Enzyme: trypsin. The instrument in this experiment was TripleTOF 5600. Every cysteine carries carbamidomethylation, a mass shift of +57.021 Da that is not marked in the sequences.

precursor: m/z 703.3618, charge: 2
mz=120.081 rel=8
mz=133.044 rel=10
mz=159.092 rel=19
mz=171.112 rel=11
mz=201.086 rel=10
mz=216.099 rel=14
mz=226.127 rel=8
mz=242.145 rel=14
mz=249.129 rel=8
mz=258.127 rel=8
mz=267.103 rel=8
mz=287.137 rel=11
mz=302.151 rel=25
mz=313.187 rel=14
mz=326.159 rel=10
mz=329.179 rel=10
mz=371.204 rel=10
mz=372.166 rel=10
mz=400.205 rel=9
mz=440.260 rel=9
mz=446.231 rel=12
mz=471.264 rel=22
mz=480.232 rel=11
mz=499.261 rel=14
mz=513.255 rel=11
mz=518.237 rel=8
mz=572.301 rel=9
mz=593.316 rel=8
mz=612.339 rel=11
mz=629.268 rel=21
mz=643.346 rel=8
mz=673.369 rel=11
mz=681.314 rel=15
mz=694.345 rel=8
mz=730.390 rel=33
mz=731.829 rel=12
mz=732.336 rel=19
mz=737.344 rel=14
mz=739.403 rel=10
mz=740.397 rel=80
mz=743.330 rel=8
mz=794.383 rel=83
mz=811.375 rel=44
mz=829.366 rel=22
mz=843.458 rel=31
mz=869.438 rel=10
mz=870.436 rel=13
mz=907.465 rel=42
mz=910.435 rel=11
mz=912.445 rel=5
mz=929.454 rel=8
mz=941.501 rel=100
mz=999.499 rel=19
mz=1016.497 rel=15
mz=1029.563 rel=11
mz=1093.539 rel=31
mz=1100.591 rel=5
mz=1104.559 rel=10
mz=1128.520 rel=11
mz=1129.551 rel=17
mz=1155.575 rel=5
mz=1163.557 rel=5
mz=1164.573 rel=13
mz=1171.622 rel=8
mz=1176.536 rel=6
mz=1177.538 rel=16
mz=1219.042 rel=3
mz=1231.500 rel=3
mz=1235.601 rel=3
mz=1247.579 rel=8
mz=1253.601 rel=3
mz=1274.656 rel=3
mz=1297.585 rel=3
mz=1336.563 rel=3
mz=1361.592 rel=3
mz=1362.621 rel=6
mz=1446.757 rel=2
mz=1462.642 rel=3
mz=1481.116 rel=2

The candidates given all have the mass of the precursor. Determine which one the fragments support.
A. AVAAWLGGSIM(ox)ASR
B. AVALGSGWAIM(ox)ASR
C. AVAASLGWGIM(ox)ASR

A

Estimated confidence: 0.90
Identified fragments: 159.092 [imm W] | 171.112 [b2] | 242.145 [b3] | 313.187 [b4] | 371.204 [int AWL] | 480.232 [y4] | 499.261 [b5] | 593.316 [y5] | 612.339 [b6] | 794.383 [y8] | 843.458 [y9-CH4SO] | 907.465 [y9] | 1093.539 [y10] | 1164.573 [y11] | 1171.622 [y12-CH4SO] | 1235.601 [y12]